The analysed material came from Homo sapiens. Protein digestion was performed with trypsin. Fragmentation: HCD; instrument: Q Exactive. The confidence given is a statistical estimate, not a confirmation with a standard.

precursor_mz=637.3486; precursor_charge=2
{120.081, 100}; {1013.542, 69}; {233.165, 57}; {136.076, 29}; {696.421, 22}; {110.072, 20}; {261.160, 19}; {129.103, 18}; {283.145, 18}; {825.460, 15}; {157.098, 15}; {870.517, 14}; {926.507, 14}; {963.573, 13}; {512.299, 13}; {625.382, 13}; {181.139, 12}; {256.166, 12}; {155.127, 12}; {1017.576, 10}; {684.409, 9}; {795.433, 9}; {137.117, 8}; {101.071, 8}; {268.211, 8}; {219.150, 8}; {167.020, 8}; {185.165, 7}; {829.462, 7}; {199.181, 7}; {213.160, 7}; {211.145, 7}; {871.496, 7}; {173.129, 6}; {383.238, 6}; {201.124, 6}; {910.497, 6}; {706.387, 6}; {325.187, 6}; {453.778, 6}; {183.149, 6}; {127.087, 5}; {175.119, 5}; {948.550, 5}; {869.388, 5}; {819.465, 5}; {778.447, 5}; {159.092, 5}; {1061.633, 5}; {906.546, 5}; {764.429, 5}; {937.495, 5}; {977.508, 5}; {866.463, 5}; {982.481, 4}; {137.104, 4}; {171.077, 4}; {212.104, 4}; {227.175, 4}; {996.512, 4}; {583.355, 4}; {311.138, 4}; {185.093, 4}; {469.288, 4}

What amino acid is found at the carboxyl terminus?
Arginine [R].

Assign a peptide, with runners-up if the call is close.
FLSTEAISIMR[+6.0201] (prob. 99%)

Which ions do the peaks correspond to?
immonium F at 120.081, internal LS-CO at 173.129, y1 at 181.139, internal LS at 201.124, a2 at 233.165, b2 at 261.160, y4 at 512.299, y5 at 625.382, y6 at 696.421, y7 at 825.460, y8 at 926.507, y9-NH3 at 996.512, y9 at 1013.542

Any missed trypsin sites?
None were missed.

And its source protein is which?
Serine/threonine-protein kinase N2 (PKN2, Q16513), residues 879 to 889.